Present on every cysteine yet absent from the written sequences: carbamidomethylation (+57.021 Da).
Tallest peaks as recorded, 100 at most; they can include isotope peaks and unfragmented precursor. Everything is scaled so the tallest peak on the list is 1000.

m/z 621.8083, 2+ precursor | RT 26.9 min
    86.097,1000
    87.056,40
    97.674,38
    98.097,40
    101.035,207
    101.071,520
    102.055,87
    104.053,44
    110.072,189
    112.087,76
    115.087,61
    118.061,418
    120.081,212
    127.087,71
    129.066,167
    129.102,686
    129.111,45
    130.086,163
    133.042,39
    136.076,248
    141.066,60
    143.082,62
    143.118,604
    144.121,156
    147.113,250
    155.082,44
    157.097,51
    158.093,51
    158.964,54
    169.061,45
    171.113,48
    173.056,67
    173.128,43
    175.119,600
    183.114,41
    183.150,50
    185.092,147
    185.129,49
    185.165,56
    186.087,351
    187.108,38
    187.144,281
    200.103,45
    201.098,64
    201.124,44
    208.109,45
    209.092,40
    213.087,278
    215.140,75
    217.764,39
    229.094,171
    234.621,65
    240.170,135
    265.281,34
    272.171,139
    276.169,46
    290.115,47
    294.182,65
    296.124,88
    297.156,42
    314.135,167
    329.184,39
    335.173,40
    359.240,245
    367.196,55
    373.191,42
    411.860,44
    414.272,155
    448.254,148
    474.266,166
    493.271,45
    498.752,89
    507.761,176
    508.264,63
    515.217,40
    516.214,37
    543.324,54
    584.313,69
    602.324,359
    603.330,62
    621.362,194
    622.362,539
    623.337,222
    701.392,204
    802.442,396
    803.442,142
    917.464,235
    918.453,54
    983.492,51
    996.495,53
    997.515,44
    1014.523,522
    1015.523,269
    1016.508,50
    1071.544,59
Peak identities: y1 at 175.119, y3 at 359.240, y4 at 474.266, y5 at 602.324, y6 at 701.392, y7 at 802.442, y8 at 917.464, y9 at 1014.523, y9^2 at 507.761, b1 at 101.035, b2 at 229.094, y1-NH3 at 158.093, y5-H2O at 584.313, y9-H2O at 996.495, y9-H2O^2 at 498.752, a2 at 201.098, PDT-H2O internal at 296.124, PDT internal at 314.135, TVQ internal at 329.184, immonium L/I at 86.097, immonium Q at 101.071, immonium R-NH3 at 112.087, y9^2+i at 508.264, y5+i at 603.330, y7+i at 803.442, y9+i at 1015.523
What it could be: {"[+43.0058]-GQPDTVQDALR": "secure, 99%"}
PTMs: carbamylation on the N-terminus
Chemical formula: C50H83N17O20
Precursor error: +1.6 ppm
Matched intensity: 43%
Source protein: Tyrosine-protein phosphatase non-receptor type 23 (PTPN23, Q9H3S7)
Taxon: Homo sapiens
Precursor neutral mass: 1241.602 Da
Residues whose order the peaks leave open: A9-L10

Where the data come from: Sample: Homo sapiens. Sample conditions: material: lung tissue; clinical group: lung squamous cell carcinoma tumor; method: label-free LC-MS/MS, Q Exactive, basic reversed-phase fractionation; fraction: bRPLC fraction 12. The enzyme used for digestion was trypsin. The fragmentation method was HCD.